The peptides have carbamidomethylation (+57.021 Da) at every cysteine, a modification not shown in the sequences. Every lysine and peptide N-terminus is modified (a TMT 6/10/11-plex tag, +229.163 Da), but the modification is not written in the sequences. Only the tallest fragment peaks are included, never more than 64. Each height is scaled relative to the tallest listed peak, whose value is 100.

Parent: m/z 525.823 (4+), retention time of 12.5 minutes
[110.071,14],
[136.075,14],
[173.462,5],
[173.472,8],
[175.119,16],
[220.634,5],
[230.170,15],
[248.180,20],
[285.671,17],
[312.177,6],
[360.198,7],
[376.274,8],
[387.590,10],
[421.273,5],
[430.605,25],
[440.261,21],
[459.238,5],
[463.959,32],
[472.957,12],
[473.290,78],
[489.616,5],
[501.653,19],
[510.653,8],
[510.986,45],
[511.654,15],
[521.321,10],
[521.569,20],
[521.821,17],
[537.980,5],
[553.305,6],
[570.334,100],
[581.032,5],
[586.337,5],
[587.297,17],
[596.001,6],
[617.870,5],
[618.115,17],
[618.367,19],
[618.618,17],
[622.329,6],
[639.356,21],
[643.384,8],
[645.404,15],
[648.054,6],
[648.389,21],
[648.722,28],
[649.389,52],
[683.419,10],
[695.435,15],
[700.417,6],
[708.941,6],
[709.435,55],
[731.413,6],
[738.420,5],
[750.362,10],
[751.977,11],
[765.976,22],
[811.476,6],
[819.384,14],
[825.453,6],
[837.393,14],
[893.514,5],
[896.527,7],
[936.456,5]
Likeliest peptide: KKSEEQLPLNAR [high]
Modifications: only the fixed ones
Backbone bonds with an ion: 6 of 11
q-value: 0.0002
Taxon: Chaetomium thermophilum
Residues whose order the peaks leave open: K1-E4, P8-L9, N10-A11
Assigned peaks: 175.119 y1, 230.170 whole tag, 285.671 y5++, 360.198 y3, 387.590 b4+++, 430.605 b5+++, 510.986 b7+++, 521.321 precursor-H2O++++, 521.569 precursor-NH3++++, 521.821 precursor-NH3++++ iso1, 553.305 y5-NH3, 570.334 y5, 581.032 b9+++, 645.404 b5++, 683.419 y6, 709.435 b6++, 765.976 b7++, 811.476 y7

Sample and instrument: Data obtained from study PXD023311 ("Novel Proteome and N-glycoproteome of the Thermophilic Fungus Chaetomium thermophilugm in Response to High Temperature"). Material from Thermochaetoides thermophila was analysed. Experimental condition: strain: CGMCC 3.17990; material: mycelium; medium: CCM medium; time: 3 days growth; temperature: 30, 50 and 55 °C mixed in one TMT set; fraction: 14. Proteolysis was carried out with trypsin. Data were collected with HCD fragmentation on Q Exactive Plus.